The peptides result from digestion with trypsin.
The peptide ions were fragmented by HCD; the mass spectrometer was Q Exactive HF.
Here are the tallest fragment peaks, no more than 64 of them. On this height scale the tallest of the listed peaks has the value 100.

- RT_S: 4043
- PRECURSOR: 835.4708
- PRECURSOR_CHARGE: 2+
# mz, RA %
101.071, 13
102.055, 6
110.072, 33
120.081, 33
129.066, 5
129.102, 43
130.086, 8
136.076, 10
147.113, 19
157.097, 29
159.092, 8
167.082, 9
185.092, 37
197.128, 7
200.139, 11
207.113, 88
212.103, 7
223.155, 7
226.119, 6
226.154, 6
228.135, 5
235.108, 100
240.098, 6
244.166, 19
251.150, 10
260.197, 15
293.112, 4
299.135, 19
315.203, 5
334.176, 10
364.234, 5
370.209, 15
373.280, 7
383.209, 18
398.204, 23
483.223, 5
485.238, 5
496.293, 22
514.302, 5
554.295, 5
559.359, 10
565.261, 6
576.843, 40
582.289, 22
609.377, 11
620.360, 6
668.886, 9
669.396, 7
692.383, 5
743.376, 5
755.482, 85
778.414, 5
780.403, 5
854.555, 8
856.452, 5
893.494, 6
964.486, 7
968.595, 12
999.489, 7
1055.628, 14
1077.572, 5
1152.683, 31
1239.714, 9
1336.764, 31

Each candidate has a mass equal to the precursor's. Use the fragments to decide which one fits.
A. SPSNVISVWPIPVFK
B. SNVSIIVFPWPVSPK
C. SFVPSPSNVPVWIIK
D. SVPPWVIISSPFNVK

Candidate C, SFVPSPSNVPVWIIK. Matches among the b and y ions: 3 for A, 2 for B, 16 for C and 2 for D.

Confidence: 0.99
Ion assignments: 235.11 b(2), 207.11 a(2), 755.48 y(6), 129.10 y(1)-H2O, 576.84 y(10)^2, 185.09 internal-PS, 120.08 Imm-F, 1152.68 y(10), 1336.76 y(12), 157.10 internal-PS-CO, 398.20 internal-PSNV, 496.29 internal-PVWI, 582.29 internal-PSPSNV, 147.11 y(1), 299.14 internal-PSN, 383.21 internal-PVW, 260.20 y(2), 1055.63 y(9), 968.60 y(8), 609.38 internal-PVWII, 559.36 y(4), 334.18 b(3), 167.08 internal-PS-H2O, 1239.71 y(11), 668.89 y(12)^2, 130.09 y(1)-NH3, 159.09 Imm-W, 854.56 y(7), 197.13 internal-VP, 373.28 y(3), 620.36 y(11)^2, 483.22 internal-PSPSN